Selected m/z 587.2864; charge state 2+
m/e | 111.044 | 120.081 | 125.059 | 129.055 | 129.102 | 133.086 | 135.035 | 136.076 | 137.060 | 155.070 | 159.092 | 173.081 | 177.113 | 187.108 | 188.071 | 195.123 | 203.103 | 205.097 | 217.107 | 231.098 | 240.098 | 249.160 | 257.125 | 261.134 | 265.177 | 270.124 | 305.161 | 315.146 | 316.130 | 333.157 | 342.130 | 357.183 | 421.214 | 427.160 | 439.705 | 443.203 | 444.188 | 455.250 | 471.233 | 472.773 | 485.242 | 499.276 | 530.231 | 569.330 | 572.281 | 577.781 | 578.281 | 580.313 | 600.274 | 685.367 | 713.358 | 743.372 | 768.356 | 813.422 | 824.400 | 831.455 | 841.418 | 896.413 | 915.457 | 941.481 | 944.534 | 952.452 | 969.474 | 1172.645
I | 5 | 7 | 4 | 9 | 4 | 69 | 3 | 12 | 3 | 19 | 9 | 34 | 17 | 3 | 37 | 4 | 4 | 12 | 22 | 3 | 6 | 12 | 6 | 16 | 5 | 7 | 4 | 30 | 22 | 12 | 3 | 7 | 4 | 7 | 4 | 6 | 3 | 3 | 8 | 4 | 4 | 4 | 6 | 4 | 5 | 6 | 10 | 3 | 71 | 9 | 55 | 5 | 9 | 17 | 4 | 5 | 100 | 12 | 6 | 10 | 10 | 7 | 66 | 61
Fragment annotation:
205.10	y(1) +W
333.16	y(2) +Q
471.23	b(4)
600.27	b(5) +E
713.36	b(6) +L
841.42	b(7) +Q
421.21	b(7)++
969.47	b(8) +Q
485.24	b(8)++
315.15	y(2)-H2O
316.13	y(2)-NH3
443.20	y(3)-H2O
444.19	y(3)-NH3
952.45	b(8)-NH3
572.28	a(5)
685.37	a(6)
813.42	a(7)
941.48	a(8)
578.28	precursor-H2O++
257.13	QQ internal
159.09	imm W
Sequences that fit: {"REANELQQW": "secure, 99%"}
Elemental formula: C50H76N16O17 | Theoretical neutral mass: 1172.5574 Da | Matched intensity: 50% | Bonds covered: 5 of 8 | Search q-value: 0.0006 | Stretches of unproven order: R1-N4

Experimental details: Sample organism: Homo sapiens. Sample details: material: primary tumor tissue (colon); clinical group: colorectal adenocarcinoma; extract: HLA class I peptides (W6/32 immunoprecipitation). Take into account that no protease digestion was applied to these peptides. Run on Orbitrap Ascend.